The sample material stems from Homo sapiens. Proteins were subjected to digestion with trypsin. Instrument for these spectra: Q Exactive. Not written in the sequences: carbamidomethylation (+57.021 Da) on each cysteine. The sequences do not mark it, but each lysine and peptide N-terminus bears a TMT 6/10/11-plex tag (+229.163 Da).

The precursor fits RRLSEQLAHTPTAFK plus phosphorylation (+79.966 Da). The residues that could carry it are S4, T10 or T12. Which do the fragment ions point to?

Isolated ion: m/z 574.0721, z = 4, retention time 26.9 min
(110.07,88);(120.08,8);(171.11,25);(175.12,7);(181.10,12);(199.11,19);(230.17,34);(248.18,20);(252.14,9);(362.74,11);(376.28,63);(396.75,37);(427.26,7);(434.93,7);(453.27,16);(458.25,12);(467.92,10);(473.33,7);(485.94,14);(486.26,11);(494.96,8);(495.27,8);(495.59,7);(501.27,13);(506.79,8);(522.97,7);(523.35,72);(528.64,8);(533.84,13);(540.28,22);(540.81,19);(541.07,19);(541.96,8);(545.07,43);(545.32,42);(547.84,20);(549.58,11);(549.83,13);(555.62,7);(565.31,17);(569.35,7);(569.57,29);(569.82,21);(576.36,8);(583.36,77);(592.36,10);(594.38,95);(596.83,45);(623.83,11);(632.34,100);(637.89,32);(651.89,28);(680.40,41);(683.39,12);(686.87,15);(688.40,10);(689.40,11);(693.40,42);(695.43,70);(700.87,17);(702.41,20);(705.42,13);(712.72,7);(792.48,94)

Take b6++ at 540.28, b7++ at 596.83 and b8++ at 632.34: this evidence fits S4 and not T10. Modification at S4 explains b8++ at 632.34, y4 at 695.43 and y5 at 792.48; modification at T12 does not. The site is S4, that is, RRLS(ph)EQLAHTPTAFK.

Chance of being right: 0.99
Labelled peaks: 632.34 (b8++); 594.38 (y3); 792.48 (y5); 110.07 (imm H); 583.36 (b8-H3PO4++); 523.35 (y2); 695.43 (y4); 376.28 (y1); 596.83 (b7++); 396.75 (y5++); 230.17 (intact tag); 569.57 (precursor-H2O++++); 651.89 (b9-H3PO4++); 171.11 (int. TP-CO); 540.28 (b6++); 569.82 (precursor-NH3++++); 702.41 (b10-H3PO4++); 547.84 (b7-H3PO4++); 199.11 (int. TP); 700.87 (b9++); 549.83 (precursor-H3PO4++++ M+1); 501.27 (b10+++); 181.10 (int. TP-H2O); 549.58 (precursor-H3PO4++++); 362.74 (b4-H3PO4++); 623.83 (b8-NH3++); 506.79 (y7-H2O++); 120.08 (imm F); 427.26 (b5-H3PO4++)